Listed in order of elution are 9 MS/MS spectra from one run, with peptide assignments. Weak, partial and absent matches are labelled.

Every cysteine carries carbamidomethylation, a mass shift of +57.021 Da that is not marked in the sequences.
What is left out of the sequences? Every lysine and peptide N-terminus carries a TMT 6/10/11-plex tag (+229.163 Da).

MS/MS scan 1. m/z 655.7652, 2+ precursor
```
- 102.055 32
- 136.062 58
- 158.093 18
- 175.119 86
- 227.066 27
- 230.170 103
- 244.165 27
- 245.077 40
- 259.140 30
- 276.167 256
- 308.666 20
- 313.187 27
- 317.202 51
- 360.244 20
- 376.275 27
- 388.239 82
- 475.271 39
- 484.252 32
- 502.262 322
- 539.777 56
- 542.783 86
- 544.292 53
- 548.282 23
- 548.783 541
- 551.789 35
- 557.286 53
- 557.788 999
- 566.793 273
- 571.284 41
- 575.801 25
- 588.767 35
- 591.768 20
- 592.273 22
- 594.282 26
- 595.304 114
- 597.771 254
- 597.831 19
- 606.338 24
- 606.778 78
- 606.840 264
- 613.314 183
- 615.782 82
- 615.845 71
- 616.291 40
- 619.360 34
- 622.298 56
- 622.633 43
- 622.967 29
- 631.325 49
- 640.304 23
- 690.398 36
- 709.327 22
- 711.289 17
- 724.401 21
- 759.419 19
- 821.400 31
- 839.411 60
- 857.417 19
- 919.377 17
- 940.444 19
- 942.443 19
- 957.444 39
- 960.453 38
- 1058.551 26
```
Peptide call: SASS[Phospho]S[Phospho]PETR
Probability: 0.98
Calculated monoisotopic mass: 1309.5155 Da
Intensity explained: 24%
Labelled peaks: 175.119 is y1; 276.167 is y2; 502.262 is y4; 317.202 is b1; 388.239 is b2; 475.271 is b3; 158.093 is y1-NH3; 259.140 is y2-NH3; 484.252 is y4-H2O; 571.284 is y5-H3PO4; 544.292 is b4-H3PO4; 711.289 is b5-H3PO4; 360.244 is a2; 606.778 is precursor-H3PO4^2; 102.055 is imm(E); 230.170 is cleaved tag

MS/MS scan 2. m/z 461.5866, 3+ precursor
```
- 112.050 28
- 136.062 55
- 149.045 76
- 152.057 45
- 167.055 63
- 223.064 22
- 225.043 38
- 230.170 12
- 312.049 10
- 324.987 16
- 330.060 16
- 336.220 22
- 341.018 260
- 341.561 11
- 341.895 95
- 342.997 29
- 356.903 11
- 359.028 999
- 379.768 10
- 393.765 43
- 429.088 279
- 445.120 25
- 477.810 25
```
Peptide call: KAQVS[Phospho]PQS
Probability: 0.90
Calculated monoisotopic mass: 1381.7372 Da
Intensity explained: 4%
Labelled peaks: 393.765 is b3^2; 477.810 is b5-H3PO4^2; 230.170 is cleaved tag

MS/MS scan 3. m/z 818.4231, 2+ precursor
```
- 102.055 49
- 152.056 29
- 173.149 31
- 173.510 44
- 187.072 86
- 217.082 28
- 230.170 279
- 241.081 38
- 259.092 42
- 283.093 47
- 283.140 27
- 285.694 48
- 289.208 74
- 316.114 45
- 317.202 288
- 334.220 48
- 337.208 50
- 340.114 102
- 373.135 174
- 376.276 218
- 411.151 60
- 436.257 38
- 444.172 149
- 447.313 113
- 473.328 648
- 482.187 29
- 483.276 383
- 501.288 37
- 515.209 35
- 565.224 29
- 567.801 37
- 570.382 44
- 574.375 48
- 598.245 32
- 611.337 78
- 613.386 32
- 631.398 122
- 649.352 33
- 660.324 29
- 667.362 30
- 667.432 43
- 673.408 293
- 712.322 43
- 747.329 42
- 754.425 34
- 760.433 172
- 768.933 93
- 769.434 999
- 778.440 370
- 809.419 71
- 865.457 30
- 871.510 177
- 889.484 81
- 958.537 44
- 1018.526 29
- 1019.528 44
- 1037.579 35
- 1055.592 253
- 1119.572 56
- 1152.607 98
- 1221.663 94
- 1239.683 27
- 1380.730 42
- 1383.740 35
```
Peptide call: SPS[Phospho]PSPTPEAK
Probability: 0.99
Calculated monoisotopic mass: 1634.8322 Da
Intensity explained: 52%
Labelled peaks: 376.276 is y1; 447.313 is y2; 673.408 is y4; 871.510 is y6; 436.257 is y6^2; 958.537 is y7; 1055.592 is y8; 660.324 is y10^2; 317.202 is b1; 1037.579 is y8-H2O; 1221.663 is y10-H3PO4; 611.337 is y10-H3PO4^2; 483.276 is b3-H3PO4; 667.362 is b5-H3PO4; 747.329 is b5-H2O; 865.457 is b7-H3PO4; 289.208 is a1; 769.434 is precursor-H3PO4^2; 809.419 is precursor-H2O^2; 102.055 is imm(E); 230.170 is cleaved tag

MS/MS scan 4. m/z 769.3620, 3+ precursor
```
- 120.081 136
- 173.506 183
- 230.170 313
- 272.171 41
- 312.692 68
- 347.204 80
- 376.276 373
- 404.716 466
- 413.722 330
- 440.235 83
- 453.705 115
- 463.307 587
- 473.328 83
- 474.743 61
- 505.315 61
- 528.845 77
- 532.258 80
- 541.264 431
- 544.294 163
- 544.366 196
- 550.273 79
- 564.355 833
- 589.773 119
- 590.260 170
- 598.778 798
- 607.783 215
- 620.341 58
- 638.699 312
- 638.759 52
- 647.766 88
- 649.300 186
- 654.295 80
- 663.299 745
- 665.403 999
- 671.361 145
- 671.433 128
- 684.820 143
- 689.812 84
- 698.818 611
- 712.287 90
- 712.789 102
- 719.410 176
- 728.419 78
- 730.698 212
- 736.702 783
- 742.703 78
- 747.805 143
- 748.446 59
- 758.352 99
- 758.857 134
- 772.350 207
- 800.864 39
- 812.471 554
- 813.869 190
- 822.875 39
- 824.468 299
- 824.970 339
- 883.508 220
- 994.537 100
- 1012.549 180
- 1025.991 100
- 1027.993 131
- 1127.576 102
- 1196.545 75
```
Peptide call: RTHS[Phospho]DASDDEAFTTSK
Probability: 0.98
Calculated monoisotopic mass: 2305.0629 Da
Intensity explained: 67%
Labelled peaks: 376.276 is y1; 463.307 is y2; 564.355 is y3; 665.403 is y4; 812.471 is y5; 883.508 is y6; 1012.549 is y7; 1127.576 is y8; 758.352 is y12^2; 312.692 is b3^2; 453.705 is b5^2; 647.766 is b9^2; 712.287 is b10^2; 747.805 is b11^2; 994.537 is y7-H2O; 347.204 is b4-H3PO4^2; 404.716 is b5-H3PO4^2; 440.235 is b6-H3PO4^2; 541.264 is b8-H3PO4^2; 1196.545 is b9-H3PO4; 598.778 is b9-H3PO4^2; 638.759 is b9-H2O^2; 663.299 is b10-H3PO4^2; 698.818 is b11-H3PO4^2; 772.350 is b12-H3PO4^2; 822.875 is b13-H3PO4^2; 736.702 is precursor-H3PO4^3; 120.081 is imm(F); 230.170 is cleaved tag; 712.789 is b10^2 isotope; 758.857 is y12^2 isotope

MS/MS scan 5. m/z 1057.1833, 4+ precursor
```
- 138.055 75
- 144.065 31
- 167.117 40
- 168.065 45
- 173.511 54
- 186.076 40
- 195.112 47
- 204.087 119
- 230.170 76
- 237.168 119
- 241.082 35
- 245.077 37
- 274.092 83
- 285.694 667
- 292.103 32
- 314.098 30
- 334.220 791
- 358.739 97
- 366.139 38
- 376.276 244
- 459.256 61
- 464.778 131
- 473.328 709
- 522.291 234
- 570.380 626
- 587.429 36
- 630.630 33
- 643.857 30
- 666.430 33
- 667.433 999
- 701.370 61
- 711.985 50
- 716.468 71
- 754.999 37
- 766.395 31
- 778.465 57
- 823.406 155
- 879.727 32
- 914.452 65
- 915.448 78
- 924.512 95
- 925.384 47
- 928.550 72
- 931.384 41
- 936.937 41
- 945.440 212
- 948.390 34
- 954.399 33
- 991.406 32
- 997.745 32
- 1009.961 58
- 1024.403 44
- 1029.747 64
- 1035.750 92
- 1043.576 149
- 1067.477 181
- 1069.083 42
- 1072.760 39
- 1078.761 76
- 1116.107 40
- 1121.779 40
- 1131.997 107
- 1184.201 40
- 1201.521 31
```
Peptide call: KEPDDSRDEDEDEDES[Phospho]S[Phospho]EEDSEDEEPPPK
Probability: 0.35
Other possibilities: KEPDDSRDEDEDEDESS[Phospho]EEDS[Phospho]EDEEPPPK 0.30; KEPDDSRDEDEDEDES[Phospho]SEEDS[Phospho]EDEEPPPK 0.30
Same sequence; the site is what is uncertain.
Labelled peaks, taking the likeliest candidate: 376.276 is y1; 473.328 is y2; 237.168 is y2^2; 570.380 is y3; 285.694 is y3^2; 667.433 is y4; 334.220 is y4^2; 587.429 is b1; 716.468 is b2; 358.739 is b2^2; 928.550 is b4; 464.778 is b4^2; 1043.576 is b5; 522.291 is b5^2; 643.857 is b7^2; 701.370 is b8^2; 823.406 is b10^2; 945.440 is b12^2; 630.630 is b12^3; 1009.961 is b13^2; 1067.477 is b14^2; 711.985 is b14^3; 1131.997 is b15^2; 754.999 is b15^3; 778.465 is y5-H2O; 167.117 is internal PP-CO; 195.112 is internal PP; 245.077 is internal DE; 230.170 is cleaved tag

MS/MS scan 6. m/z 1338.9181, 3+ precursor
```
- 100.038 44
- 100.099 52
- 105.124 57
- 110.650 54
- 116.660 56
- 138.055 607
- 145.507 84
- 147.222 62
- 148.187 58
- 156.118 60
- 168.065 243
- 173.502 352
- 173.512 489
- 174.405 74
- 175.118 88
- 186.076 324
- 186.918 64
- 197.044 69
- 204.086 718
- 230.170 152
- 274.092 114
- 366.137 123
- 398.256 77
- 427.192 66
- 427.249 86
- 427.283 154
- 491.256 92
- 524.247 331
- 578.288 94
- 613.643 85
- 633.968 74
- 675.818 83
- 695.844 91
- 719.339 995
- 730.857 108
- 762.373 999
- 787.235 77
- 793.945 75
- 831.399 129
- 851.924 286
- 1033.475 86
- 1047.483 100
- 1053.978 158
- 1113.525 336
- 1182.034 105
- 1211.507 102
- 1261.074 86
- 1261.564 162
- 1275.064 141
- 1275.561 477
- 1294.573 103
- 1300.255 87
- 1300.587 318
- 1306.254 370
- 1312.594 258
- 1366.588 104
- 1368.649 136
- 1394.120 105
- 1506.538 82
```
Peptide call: GSETDGRDQTIALEECNQEGEPGTPANS[Phospho]PSSTSQR
Probability: 0.90
Calculated monoisotopic mass: 4013.7385 Da
Intensity explained: 42%
Labelled peaks: 175.118 is y1; 491.256 is y4; 578.288 is y5; 762.373 is y7; 1211.507 is y11; 719.339 is b5; 1047.483 is b8; 524.247 is b8^2; 730.857 is b12^2; 851.924 is b14^2; 1182.034 is b19^2; 1275.064 is b21^2; 831.399 is y8-H3PO4; 1113.525 is y11-H3PO4; 1368.649 is y14-H3PO4; 1394.120 is b24-NH3^2; 1306.254 is precursor-H3PO4^3; 230.170 is cleaved tag

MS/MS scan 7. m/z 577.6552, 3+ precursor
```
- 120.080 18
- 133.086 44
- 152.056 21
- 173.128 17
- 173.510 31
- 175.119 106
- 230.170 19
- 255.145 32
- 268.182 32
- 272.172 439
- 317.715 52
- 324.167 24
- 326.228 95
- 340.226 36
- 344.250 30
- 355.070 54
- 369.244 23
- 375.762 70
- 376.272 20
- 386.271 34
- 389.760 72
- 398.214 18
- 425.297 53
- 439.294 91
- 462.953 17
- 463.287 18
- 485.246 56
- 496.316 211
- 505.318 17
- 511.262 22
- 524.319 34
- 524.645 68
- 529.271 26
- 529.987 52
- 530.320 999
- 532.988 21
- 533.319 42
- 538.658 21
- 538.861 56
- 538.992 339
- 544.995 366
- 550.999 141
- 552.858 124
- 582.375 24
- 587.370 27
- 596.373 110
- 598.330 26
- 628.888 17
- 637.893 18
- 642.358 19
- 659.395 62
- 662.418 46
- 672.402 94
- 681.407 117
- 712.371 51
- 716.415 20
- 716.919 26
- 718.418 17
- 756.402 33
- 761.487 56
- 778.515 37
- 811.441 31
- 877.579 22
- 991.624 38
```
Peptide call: RPPVVVNLSTS[Phospho]PR
Probability: 0.75
Other possibilities: RPPVVVNLS[Phospho]TSPR 0.15; RPPVVVNLST[Phospho]SPR 0.05
Same sequence; the site is what is uncertain.
Labelled peaks, taking the likeliest candidate: 175.119 is y1; 272.172 is y2; 386.271 is b1; 340.226 is b4^2; 778.515 is b5; 389.760 is b5^2; 877.579 is b6; 439.294 is b6^2; 991.624 is b7; 496.316 is b7^2; 552.858 is b8^2; 596.373 is b9^2; 255.145 is y2-NH3; 529.271 is y5-H3PO4; 642.358 is y6-H3PO4; 756.402 is y7-H3PO4; 662.418 is b4-NH3; 761.487 is b5-NH3; 587.370 is b9-H2O^2; 637.893 is b10-H2O^2; 681.407 is b11-H3PO4^2; 544.995 is precursor-H3PO4^3; 230.170 is cleaved tag

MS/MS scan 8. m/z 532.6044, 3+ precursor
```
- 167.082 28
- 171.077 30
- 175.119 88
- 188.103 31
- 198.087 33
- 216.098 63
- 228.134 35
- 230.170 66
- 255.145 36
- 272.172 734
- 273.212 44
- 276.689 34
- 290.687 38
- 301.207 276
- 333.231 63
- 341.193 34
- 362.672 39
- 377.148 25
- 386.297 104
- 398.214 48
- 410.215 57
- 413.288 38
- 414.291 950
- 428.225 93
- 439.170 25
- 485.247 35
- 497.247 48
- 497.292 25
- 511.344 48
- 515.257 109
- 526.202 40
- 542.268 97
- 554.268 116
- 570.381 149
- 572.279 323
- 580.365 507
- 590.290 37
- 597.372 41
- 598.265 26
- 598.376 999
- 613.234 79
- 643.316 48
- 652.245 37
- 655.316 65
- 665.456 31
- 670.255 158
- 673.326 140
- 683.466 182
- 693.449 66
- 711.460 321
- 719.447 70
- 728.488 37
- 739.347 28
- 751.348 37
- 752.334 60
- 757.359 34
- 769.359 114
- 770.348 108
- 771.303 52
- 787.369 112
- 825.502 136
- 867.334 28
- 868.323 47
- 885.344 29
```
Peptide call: ALPSLNTGSSS[Phospho]PR
Probability: 0.99
Calculated monoisotopic mass: 1594.7919 Da
Intensity explained: 81%
Labelled peaks: 175.119 is y1; 272.172 is y2; 439.170 is y3; 526.202 is y4; 613.234 is y5; 670.255 is y6; 771.303 is y7; 885.344 is y8; 301.207 is b1; 414.291 is b2; 511.344 is b3; 598.376 is b4; 711.460 is b5; 825.502 is b6; 255.145 is y2-NH3; 341.193 is y3-H3PO4; 428.225 is y4-H3PO4; 515.257 is y5-H3PO4; 572.279 is y6-H3PO4; 652.245 is y6-H2O; 673.326 is y7-H3PO4; 377.148 is y7-H2O^2; 787.369 is y8-H3PO4; 867.334 is y8-H2O; 868.323 is y8-NH3; 580.365 is b4-H2O; 693.449 is b5-H2O; 273.212 is a1; 386.297 is a2; 570.381 is a4; 683.466 is a5; 188.103 is internal NT-CO; 198.087 is internal NT-H2O; 216.098 is internal NT; 228.134 is internal LN; 230.170 is cleaved tag

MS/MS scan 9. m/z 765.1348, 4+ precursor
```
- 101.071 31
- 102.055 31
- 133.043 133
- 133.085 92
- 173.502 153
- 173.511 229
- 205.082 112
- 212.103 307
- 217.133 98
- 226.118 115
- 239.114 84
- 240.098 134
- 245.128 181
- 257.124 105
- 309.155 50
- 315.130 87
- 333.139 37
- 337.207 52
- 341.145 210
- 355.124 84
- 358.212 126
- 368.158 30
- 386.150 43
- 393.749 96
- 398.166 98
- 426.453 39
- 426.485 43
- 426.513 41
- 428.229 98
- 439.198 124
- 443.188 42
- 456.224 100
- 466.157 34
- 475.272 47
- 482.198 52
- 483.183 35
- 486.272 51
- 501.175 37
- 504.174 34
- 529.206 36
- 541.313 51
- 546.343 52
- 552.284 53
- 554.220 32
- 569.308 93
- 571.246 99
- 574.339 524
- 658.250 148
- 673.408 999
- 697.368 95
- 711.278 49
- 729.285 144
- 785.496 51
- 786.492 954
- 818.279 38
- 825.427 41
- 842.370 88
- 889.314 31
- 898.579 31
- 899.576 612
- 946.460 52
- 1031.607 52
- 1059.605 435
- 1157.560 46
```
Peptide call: GTSVVLICPQDGMEAIPNPFIQQQDA
Probability: 0.90
Calculated monoisotopic mass: 3056.5150 Da
Intensity explained: 75%
Labelled peaks: 205.082 is y2; 333.139 is y3; 946.460 is y8; 1157.560 is y10; 475.272 is b3; 574.339 is b4; 673.408 is b5; 786.492 is b6; 899.576 is b7; 1059.605 is b8; 315.130 is y3-H2O; 443.188 is y4-H2O; 571.246 is y5-H2O; 546.343 is a4; 1031.607 is a8; 212.103 is internal PN; 217.133 is internal PF-CO; 226.118 is internal PQ; 245.128 is internal PF; 257.124 is internal QQ; 309.155 is internal PNP; 341.145 is internal PQD; 358.212 is internal PFI; 386.150 is internal CPQ; 398.166 is internal PQDG; 456.224 is internal PNPF; 486.272 is internal VLIC; 501.175 is internal CPQD; 529.206 is internal PQDGM; 569.308 is internal PNPFI; 658.250 is internal PQDGME; 697.368 is internal PNPFIQ; 101.071 is imm(Q); 102.055 is imm(E); 133.043 is imm(C(cam))

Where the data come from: Species sampled: Homo sapiens. SDS lysis of frozen tumour tissue, pooling per subgroup, trypsin digestion, TMT 4-plex labelling, basic pH RP fractionation into 12 fractions, TiO2 phosphopeptide enrichment; nanoLC-MS/MS on Orbitrap Fusion/Velos, HCD, data-dependent. The sample: material: pituitary tumour tissue; clinical group: non-functioning pituitary tumour; extract: TiO2 phosphopeptide enrichment; tmt channels: non-invasive/non-recurrent (126), invasive (127, 129), recurrent (130); fraction: bRPLC fraction 8. Digestion enzyme: trypsin. Fragmentation type: HCD.